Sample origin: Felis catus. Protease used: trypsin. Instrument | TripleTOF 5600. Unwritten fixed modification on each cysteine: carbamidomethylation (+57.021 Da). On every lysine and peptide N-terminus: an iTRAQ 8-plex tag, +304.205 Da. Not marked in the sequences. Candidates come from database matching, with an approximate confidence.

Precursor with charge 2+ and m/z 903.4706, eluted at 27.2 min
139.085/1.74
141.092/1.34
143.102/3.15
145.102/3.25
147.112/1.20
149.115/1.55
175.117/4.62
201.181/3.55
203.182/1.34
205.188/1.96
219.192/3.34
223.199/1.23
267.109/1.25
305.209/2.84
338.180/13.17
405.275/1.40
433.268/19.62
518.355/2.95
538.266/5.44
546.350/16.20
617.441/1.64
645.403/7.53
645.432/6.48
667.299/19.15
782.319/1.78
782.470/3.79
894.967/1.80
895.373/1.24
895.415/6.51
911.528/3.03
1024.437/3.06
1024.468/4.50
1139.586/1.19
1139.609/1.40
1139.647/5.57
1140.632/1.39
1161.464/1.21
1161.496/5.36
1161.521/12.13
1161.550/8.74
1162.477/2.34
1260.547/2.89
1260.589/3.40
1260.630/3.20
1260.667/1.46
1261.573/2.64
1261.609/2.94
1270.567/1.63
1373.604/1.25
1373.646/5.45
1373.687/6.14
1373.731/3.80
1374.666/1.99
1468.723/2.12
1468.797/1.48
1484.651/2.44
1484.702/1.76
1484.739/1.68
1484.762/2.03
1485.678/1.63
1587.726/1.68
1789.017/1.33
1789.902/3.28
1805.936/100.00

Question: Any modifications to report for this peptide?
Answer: No modification to report.

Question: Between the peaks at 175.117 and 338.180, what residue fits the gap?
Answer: The gap amounts to 163.063; the matching residue is tyrosine (Y) at residue mass 163.063.

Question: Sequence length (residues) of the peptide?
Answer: The peptide has 12 residues.

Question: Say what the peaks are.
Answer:
y1 +R: 175.117
y2 +Y: 338.180
y4 +AE: 538.266
y5 +E: 667.299
y6 +D: 782.319
y7 +L: 895.415
y8 +E: 1024.468
y9 +H: 1161.521
y10 +V: 1260.589
y11 +L: 1373.687
b1 +Q: 433.268
b2 +L: 546.350
b3 +V: 645.432
b4 +H: 782.470
b5 +E: 911.528
b7 +LD: 1139.647
a1: 405.275
a2: 518.355
precursor-NH3++: 894.967
precursor: 1805.936

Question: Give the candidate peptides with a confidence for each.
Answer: QLVHELDEAEYR [very high]

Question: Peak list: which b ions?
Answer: b1, b2, b3, b4, b5 and b7.